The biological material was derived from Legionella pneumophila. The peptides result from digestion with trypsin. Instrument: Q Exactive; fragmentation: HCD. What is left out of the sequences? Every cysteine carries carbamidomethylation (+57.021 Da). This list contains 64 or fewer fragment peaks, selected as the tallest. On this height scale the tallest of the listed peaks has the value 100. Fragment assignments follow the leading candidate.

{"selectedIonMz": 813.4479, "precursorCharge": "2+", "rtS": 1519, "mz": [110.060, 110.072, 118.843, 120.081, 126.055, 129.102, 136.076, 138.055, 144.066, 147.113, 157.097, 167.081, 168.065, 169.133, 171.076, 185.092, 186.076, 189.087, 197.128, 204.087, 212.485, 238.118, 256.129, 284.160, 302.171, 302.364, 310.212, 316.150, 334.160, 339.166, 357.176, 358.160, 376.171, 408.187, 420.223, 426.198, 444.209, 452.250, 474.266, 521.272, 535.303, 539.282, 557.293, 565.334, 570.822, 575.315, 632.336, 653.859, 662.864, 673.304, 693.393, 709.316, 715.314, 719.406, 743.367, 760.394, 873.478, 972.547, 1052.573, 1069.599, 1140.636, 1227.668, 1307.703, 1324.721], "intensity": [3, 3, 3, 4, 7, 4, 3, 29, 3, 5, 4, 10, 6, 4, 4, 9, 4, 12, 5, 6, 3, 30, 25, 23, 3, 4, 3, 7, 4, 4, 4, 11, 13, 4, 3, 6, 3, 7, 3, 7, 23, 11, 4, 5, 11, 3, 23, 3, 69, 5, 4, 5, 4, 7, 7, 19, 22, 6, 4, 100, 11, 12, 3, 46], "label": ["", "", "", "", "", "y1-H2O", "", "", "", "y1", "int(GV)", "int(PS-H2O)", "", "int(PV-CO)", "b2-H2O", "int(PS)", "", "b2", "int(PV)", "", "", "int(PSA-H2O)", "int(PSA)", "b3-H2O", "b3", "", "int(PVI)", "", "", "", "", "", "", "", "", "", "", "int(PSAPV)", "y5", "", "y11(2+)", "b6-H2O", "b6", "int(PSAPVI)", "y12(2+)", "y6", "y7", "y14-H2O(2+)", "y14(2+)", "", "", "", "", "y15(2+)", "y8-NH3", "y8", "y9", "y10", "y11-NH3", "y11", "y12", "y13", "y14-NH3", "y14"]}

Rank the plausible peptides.
TSIPSAPVIQGTNGGVK 99%